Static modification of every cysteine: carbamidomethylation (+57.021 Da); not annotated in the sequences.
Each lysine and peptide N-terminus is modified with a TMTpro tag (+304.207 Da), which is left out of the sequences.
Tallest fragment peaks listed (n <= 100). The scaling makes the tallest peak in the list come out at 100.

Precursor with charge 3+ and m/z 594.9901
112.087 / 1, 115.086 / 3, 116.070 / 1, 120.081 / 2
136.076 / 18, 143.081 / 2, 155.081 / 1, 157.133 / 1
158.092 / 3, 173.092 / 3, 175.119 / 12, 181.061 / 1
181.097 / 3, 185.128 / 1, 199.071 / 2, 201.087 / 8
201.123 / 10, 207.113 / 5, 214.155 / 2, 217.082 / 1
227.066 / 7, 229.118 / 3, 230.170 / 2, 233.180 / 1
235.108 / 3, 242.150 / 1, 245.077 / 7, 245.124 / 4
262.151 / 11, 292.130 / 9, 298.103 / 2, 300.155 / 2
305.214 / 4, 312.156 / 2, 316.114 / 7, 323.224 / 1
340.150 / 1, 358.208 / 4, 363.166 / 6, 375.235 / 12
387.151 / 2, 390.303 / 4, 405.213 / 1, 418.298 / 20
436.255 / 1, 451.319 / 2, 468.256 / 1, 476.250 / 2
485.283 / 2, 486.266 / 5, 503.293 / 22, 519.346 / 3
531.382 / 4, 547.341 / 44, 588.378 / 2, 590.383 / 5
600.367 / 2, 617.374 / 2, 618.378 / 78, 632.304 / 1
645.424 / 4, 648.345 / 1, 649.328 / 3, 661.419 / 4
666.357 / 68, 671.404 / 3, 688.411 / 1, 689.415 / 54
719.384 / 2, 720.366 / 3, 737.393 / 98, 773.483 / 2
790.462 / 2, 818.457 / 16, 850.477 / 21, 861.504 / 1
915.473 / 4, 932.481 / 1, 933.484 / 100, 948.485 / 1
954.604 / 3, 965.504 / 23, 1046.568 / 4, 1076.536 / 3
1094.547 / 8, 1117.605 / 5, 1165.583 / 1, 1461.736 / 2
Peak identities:
175.119 y1 +R
262.151 y2 +S
375.235 y3 +L
503.293 y4 +Q
666.357 y5 +Y
737.393 y6 +A
850.477 y7 +I
965.504 y8 +D
1094.547 y9 +E
1165.583 y10 +A
418.298 b1 +L
547.341 b2 +E
618.378 b3 +A
689.415 b4 +A
818.457 b5 +E
933.484 b6 +D
1046.568 b7 +I
1117.605 b8 +A
158.092 y1-NH3
245.124 y2-NH3
358.208 y3-NH3
485.283 y4-H2O
486.266 y4-NH3
648.345 y5-H2O
649.328 y5-NH3
719.384 y6-H2O
720.366 y6-NH3
948.485 y8-NH3
1076.536 y9-H2O
600.367 b3-H2O
671.404 b4-H2O
915.473 b6-H2O
390.303 a1
519.346 a2
590.383 a3
661.419 a4
790.462 a5
115.086 internal AA-CO
143.081 internal AA
157.133 internal IA-CO
173.092 internal EA-CO
185.128 internal IA
201.087 internal EA
201.123 internal LS
207.113 internal AY-CO
214.155 internal QL-CO
217.082 internal ED-CO
227.066 internal ED-H2O
229.118 internal DI
235.108 internal AY
242.150 internal QL
245.077 internal ED
292.130 internal YQ
298.103 internal AED-H2O
300.155 internal DIA
316.114 internal AED
363.166 internal AYQ
387.151 internal AAED
405.213 internal YQL
476.250 internal IAYQ
112.087 imm. R-NH3
136.076 imm. Y
305.214 whole tag
Peptide: LEAAEDIAYQLSR
Chance of being right: 99%
Elemental formula: C72[13C]7H128N18[15N]2O26
Calculated monoisotopic mass: 1781.9484 Da
Precursor error: +0.0 ppm
Bond coverage: 12 of 12
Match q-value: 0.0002

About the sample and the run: The specimen is from Rattus norvegicus. Experimental condition: material: hippocampus; time: aged (70 weeks old at start); tmt mix: ethanol gavage and water gavage rats; fraction: 21. The proteins had been digested by trypsin. Data were collected on Q Exactive HF.